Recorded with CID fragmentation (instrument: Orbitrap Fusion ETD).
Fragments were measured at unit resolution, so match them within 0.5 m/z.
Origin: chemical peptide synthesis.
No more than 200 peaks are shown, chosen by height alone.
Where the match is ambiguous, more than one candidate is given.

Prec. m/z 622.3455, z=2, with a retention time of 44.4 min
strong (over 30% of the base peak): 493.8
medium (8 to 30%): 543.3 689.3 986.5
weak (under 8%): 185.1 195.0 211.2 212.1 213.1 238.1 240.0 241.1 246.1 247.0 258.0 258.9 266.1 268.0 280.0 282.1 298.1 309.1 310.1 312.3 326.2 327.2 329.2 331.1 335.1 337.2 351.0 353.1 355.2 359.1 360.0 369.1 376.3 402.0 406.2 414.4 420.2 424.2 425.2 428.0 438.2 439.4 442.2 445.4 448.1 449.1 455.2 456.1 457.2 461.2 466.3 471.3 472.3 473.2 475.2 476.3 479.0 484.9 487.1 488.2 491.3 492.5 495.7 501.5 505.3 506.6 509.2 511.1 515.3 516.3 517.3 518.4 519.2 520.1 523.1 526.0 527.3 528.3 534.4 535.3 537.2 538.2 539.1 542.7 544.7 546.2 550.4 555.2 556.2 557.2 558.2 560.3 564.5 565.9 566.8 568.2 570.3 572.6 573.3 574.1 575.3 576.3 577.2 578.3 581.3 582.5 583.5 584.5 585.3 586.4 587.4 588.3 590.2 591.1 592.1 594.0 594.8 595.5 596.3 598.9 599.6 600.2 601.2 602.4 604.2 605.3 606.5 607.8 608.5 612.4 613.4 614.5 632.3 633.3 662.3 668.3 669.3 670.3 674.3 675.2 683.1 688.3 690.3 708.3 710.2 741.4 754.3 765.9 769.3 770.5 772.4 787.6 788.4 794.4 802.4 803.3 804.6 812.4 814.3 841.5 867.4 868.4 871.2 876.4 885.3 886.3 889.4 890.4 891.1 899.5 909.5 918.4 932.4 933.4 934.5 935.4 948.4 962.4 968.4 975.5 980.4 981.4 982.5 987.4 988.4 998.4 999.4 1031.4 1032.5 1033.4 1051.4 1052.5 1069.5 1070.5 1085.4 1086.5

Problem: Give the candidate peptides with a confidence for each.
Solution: ASVPSIGC[Carbamidomethyl]LLAR
Estimated probability: 99%

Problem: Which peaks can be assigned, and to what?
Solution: 240.0 [b3-18] | 493.8 [y9(2+)] | 537.2 [b6-18] | 538.2 [b6-18 13C] | 543.3 [y10(2+)] | 555.2 [b6] | 556.2 [b6 13C] | 613.4 [precursor-18(2+)] | 689.3 [y6] | 690.3 [y6 13C] | 986.5 [y9] | 987.4 [y9 13C] | 998.4 [b10] | 999.4 [b10 13C]

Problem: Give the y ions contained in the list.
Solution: y6, y9 and y10.

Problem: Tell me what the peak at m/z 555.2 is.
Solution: m/z 555.2 is assigned as b6, that is, the first 6 residues (ASVPSI), charge 1+.